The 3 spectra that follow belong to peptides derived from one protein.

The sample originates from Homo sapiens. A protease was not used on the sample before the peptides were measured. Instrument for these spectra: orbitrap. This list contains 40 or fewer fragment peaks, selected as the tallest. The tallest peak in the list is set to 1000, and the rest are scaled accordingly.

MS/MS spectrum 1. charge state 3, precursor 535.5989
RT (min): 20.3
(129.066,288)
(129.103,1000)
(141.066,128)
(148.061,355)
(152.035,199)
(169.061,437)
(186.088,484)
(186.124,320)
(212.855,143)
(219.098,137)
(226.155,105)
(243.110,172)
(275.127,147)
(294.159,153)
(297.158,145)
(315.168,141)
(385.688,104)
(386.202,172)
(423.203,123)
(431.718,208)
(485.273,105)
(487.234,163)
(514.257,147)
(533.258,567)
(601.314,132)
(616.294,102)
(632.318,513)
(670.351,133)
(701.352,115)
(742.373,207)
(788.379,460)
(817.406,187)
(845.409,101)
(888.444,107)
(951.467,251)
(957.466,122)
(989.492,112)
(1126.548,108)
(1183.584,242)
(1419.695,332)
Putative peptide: GQGVHHTAGQVGKEAE
How sure: 99%
Could also be: none close
Peak labels: AG internal at 129.066, y1+ at 148.061, b2-NH3+ at 169.061, b2+ at 186.088, GK internal at 186.124, y2+ at 219.098, b3+ at 243.110, HH internal at 275.127, GVH internal at 294.159, GKE-H2O internal at 297.158, GKE internal at 315.168, b8-H2O++ at 385.688, GKEA internal at 386.202, b9++ at 423.203, b10++ at 487.234, y5+ at 533.258, b6+ at 616.294, y6+ at 632.318, y14-H2O++ at 701.352, y7-H2O+ at 742.373, b8+ at 788.379, y8+ at 817.406, b9+ at 845.409, y9+ at 888.444, y10+ at 989.492, y11+ at 1126.548, y14+ at 1419.695

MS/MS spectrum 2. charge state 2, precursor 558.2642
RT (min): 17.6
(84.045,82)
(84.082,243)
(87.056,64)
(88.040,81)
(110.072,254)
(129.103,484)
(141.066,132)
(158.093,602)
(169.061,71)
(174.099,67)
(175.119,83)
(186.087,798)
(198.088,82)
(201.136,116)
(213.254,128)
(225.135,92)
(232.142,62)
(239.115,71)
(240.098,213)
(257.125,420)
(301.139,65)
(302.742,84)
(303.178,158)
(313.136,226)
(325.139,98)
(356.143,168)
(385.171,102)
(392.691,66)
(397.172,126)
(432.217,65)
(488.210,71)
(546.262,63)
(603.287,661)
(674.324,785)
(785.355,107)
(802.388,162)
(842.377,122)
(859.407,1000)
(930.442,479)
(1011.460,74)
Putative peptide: NAAGQAGNEAGR
How sure: 99%
Could also be: none close
Peak labels: imm(E-H2O) at 84.045, a1+ at 87.056, a2+ at 158.093, b2-NH3+ at 169.061, y1+ at 175.119, b2+ at 186.087, y2+ at 232.142, b3-H2O+ at 239.115, b3-NH3+ at 240.098, b3+ at 257.125, y3+ at 303.178, y8-H2O++ at 392.691, y4+ at 432.217, y5+ at 546.262, y6+ at 603.287, y7+ at 674.324, y8-NH3+ at 785.355, y8+ at 802.388, y9-NH3+ at 842.377, y9+ at 859.407, y10+ at 930.442

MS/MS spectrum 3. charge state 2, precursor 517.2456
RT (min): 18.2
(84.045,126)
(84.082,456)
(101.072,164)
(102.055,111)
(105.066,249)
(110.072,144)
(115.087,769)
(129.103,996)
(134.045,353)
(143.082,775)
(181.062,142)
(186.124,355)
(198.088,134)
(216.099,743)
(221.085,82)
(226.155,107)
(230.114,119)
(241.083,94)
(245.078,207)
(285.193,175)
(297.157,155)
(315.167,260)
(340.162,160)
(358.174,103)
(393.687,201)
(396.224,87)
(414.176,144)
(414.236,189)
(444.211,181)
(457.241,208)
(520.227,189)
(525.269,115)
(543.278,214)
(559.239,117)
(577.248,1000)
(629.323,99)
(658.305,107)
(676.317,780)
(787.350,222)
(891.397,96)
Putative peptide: AASQVGKEED
How sure: 99%
Could also be: none close
Peak labels: imm(E-H2O) at 84.045, imm(K-NH3) at 84.082, imm(Q) at 101.072, imm(E) at 102.055, a2+ at 115.087, y1+ at 134.045, b2+ at 143.082, GK internal at 186.124, SQ-H2O internal at 198.088, SQ internal at 216.099, b3+ at 230.114, y2-H2O+ at 245.078, VGK internal at 285.193, SQV-H2O internal at 297.157, SQV internal at 315.167, b4-H2O+ at 340.162, b4+ at 358.174, y7-H2O++ at 393.687, VGKE internal at 414.236, GKEE internal at 444.211, b5+ at 457.241, y4+ at 520.227, y5-H2O+ at 559.239, y5+ at 577.248, y6-H2O+ at 658.305, y6+ at 676.317, y7-NH3+ at 787.350

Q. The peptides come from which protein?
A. Suprabasin (SBSN, Q6UWP8).

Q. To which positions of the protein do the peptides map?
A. NAAGQAGNEAGR (158-169), GQGVHHTAGQVGKEAE (279-294), AASQVGKEED (393-402).

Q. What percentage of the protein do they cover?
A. Coverage = 38/590 residues = 6%.